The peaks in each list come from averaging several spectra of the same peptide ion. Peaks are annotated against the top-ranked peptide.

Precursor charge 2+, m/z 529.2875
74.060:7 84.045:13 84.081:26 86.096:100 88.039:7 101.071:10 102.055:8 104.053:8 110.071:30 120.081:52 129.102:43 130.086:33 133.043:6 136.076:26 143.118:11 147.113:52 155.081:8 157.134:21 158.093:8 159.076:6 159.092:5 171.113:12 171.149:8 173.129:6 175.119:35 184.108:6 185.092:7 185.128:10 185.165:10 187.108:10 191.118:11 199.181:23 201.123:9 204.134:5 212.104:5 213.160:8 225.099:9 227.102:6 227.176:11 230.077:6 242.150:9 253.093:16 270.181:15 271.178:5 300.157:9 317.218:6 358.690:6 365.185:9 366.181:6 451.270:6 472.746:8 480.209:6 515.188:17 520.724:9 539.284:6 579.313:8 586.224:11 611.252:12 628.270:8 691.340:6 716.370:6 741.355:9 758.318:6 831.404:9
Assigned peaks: y_1 at 147.113; y_3 at 317.218; y_5 at 579.313; y_6 at 716.370; y_6++ at 358.690; y_7 at 831.404; y_8++ at 472.746; b_2 at 227.176; b_6 at 741.355; y_1-H2O at 129.102; y_1-NH3 at 130.086; a_2 at 199.181; int(LDH) at 366.181; int(DHFD) at 515.188; imm K-NH3 at 84.081; imm L/I at 86.096; imm D at 88.039; imm H at 110.071; imm F at 120.081
Putative peptide: ILDHFDAVK (secure, 99%)
Theoretical neutral mass: 1056.5604 Da
Matched intensity: 51%
Bonds covered: 6 of 8
From protein: Type I restriction enzyme EcoKI endonuclease subunit (hsdR, P08956)
Protein positions: 606-614
Stretches of unproven order: F5-D6, A7-V8

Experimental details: The sample is from Escherichia coli. The method of fragmentation was HCD.